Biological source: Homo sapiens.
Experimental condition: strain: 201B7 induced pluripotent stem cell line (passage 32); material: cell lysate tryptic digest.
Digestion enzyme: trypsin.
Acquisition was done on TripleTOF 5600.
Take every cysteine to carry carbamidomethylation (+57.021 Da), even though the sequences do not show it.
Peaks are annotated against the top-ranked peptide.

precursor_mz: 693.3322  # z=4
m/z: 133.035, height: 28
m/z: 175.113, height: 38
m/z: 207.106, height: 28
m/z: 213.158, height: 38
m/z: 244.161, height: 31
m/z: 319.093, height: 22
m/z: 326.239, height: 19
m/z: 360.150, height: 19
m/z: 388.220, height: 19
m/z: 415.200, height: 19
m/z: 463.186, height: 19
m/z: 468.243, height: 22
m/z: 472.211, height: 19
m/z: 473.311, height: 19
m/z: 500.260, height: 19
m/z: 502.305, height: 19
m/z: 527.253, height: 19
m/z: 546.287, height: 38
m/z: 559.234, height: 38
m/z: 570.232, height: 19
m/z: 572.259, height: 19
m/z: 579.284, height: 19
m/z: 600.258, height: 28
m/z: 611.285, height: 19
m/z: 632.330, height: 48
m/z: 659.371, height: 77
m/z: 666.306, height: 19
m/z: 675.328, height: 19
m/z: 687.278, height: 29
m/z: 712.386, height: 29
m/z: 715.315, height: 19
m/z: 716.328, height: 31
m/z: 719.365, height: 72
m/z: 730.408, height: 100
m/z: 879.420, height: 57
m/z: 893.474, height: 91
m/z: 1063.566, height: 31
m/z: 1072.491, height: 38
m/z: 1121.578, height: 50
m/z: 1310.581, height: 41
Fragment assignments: 719.365 [y7], 879.420 [y8], 632.330 [y6], 1310.581 [y12], 213.158 [b2], 244.161 [y2], 326.239 [b3], 388.220 [y4], 473.311 [b4]
Hits:
1. VLIFTSPCSVDQLCSALCSMLSGPK, 0.90
Mods: only the fixed ones
Formula: C118H196N30O38S4
Calculated monoisotopic mass: 2769.3210 Da
Precursor mass error: -7.7 ppm
Matched intensity: 26%
Protein match: Tuberin (TSC2, P49815)
Position in protein: 721-745
Organism: Homo sapiens
Order not shown by the fragments: V1-L2, T5-L13, C14-L17, M20-L21, S22-G23, P24-K25